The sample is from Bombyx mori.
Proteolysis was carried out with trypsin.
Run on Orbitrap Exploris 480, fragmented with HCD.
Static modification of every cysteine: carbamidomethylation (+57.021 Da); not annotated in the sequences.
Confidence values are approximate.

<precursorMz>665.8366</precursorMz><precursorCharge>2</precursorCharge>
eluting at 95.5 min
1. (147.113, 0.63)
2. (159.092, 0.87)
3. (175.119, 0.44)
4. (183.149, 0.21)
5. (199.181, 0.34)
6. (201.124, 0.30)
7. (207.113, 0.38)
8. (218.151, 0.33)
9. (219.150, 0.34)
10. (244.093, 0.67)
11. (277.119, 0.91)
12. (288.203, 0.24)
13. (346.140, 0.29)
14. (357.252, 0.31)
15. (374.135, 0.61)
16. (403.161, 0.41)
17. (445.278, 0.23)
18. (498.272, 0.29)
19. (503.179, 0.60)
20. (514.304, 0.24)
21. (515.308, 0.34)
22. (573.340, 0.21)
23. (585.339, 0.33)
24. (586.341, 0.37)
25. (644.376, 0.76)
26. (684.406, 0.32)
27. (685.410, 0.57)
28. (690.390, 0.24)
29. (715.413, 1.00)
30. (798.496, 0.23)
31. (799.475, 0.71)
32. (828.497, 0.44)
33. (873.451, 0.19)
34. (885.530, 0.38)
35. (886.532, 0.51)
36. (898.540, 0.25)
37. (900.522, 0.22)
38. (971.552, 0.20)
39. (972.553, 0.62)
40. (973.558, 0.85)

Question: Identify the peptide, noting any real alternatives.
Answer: (-17.03)-QDFELAAQNIAK (confident)

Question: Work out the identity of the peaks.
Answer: y1 147.113, y2 218.151, y4 445.278, y5 573.340, y6 644.376, y7 715.413, y8 828.497, b3 374.135, b4 503.179, y2-NH3 201.124, a3 346.140
Probable second peptide in the scan: GADLSSLVAPELR/2 at m/z 664.36, with y1 175.119, b3 244.093, y2 288.203, y4 514.304, y5 585.339, y6 684.406, y9 971.552